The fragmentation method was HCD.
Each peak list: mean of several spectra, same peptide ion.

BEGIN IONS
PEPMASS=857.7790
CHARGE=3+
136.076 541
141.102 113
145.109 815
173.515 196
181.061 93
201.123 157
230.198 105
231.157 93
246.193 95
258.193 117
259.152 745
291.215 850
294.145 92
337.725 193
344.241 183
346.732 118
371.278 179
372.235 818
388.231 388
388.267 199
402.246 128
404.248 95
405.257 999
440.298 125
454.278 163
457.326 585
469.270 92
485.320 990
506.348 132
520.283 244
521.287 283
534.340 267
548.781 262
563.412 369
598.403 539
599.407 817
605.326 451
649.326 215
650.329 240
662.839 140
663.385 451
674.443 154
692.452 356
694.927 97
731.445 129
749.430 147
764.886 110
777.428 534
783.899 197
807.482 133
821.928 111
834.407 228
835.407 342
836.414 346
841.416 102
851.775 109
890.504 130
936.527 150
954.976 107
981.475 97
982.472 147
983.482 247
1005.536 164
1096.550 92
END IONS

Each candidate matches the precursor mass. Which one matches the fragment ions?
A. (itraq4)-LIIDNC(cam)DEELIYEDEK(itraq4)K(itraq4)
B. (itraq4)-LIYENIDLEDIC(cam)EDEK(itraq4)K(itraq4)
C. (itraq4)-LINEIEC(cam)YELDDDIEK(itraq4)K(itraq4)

Option: B; peptide: (itraq4)-LIYENIDLEDIC(cam)EDEK(itraq4)K(itraq4). Match counts for b and y ions: 11 for A, 21 for B and 7 for C.

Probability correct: 99%
Fragment annotation: 291.22 (y1), 145.11 (whole tag), 136.08 (Y immonium), 777.43 (b5), 605.33 (y7^2), 663.39 (b4), 563.41 (y2), 692.45 (y3), 534.34 (b3), 548.78 (y6^2), 783.90 (y10^2), 337.73 (y3-18^2), 371.28 (b2), 1005.54 (b7), 674.44 (y3-18), 936.53 (y5), 749.43 (a5), 662.84 (y8^2), 807.48 (y4), 506.35 (a3), 890.50 (b6), 346.73 (y3^2), 258.19 (b1), 851.78 (precursor-18^3), 954.98 (y13^2), 230.20 (a1), 841.42 (y11^2), 404.25 (y4^2), 1096.55 (y6)